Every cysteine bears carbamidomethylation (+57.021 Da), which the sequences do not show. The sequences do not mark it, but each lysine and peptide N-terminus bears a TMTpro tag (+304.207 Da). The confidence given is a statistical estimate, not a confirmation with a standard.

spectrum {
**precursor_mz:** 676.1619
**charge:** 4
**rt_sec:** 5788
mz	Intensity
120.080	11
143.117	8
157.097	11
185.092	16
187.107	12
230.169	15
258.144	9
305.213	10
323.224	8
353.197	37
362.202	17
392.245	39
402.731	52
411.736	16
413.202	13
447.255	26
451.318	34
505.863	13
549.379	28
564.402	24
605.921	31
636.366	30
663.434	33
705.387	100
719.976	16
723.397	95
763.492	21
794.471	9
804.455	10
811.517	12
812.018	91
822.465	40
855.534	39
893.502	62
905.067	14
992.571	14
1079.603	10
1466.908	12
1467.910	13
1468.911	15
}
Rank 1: not identified
Observed mass: 2700.618 Da

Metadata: Organism: Homo sapiens. The proteins underwent trypsin digestion. Fragmentation by HCD; spectra measured on Orbitrap Exploris 480.